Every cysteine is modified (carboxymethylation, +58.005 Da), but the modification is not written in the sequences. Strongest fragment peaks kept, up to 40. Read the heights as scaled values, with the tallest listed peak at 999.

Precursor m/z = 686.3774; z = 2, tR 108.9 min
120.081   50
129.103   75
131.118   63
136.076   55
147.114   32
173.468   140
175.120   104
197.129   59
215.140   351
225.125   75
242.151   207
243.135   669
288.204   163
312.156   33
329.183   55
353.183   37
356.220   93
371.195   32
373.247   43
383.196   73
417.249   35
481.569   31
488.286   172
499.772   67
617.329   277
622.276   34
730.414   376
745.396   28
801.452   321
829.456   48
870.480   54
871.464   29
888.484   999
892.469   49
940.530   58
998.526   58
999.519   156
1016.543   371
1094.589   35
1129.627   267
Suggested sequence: LELQSALEAEIR, high
Modified residues: none
Formula: C59H102N16O21
Monoisotopic mass: 1370.7405 Da
Explained intensity: 85%
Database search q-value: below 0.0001
Peak annotations: 175.120 y(1) | 215.140 a(2) | 225.125 b(2)-H2O | 242.151 internal LQ | 243.135 b(2) | 288.204 y(2) | 329.183 internal LQS | 353.183 internal ELQ-H2O | 356.220 b(3) | 371.195 internal ELQ | 417.249 y(3) | 488.286 y(4) | 499.772 y(9)-H2O++ | 617.329 y(5) | 730.414 y(6) | 801.452 y(7) | 870.480 y(8)-H2O | 871.464 y(8)-NH3 | 888.484 y(8) | 998.526 y(9)-H2O | 999.519 y(9)-NH3 | 1016.543 y(9) | 1129.627 y(10)

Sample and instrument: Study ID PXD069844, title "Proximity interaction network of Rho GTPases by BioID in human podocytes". Organism(s): Homo sapiens. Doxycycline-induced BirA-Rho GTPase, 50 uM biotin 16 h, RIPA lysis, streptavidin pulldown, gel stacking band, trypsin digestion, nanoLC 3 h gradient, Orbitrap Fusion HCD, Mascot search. Conditions of this sample: material: immortalized podocytes, streptavidin pulldown; treatment: BioID bait Cdc42; genotype: wild type. The proteins underwent trypsin digestion. Measurements were performed with Orbitrap Fusion as the instrument.